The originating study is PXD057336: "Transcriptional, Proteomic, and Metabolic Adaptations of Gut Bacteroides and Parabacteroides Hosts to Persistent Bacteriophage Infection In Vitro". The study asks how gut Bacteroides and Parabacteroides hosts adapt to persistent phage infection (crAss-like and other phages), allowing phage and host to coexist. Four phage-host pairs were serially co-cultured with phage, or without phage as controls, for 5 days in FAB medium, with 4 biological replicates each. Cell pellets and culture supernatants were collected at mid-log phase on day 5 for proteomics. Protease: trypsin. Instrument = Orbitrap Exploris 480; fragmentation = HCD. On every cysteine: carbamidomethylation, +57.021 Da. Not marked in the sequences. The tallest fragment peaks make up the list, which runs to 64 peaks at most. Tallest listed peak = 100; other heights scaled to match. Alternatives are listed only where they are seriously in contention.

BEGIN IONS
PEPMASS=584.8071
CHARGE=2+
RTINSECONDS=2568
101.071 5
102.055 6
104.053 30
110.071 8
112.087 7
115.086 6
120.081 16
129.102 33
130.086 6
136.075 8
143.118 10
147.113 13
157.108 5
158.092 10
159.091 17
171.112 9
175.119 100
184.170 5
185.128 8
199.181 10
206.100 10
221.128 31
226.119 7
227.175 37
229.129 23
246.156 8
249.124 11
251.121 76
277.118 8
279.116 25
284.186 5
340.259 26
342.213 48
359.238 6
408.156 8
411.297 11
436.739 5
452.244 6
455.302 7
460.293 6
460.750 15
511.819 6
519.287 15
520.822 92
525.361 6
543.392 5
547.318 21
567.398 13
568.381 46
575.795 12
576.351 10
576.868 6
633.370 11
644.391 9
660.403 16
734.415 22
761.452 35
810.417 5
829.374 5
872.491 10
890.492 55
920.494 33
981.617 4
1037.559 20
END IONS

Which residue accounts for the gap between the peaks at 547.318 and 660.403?
Difference 113.085, in line with leucine or isoleucine (L/I) (residue mass 113.084).

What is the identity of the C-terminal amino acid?
K, lysine.

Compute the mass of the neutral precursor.
Computed: 1167.600 Da. Method: (m/z − 1.00728) × 2.

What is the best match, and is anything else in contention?
MFETLSANKK
Est. probability: 0.99

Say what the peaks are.
  102.06 Imm-E
  104.05 Imm-M
  120.08 Imm-F
  129.10 y1-H2O
  130.09 y1-NH3
  147.11 y1
  251.12 a2
  279.12 b2
  408.16 b3
  436.74 y8-H2O++
  460.29 y4
  519.29 y9++
  547.32 y5
  575.80 precursor-H2O++
  660.40 y6
  761.45 y7
  872.49 y8-H2O
  890.49 y8
  1037.56 y9

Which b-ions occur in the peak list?
b2 and b3.

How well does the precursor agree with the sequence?
The calculated m/z comes out at 584.8052, for an error of +3.3 ppm.

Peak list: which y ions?
y1, y4, y5, y6, y7, y8 and y9.

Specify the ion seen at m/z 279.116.
At m/z 279.116 the ion is b2, which denotes the first 2 residues (MF), charge 1+.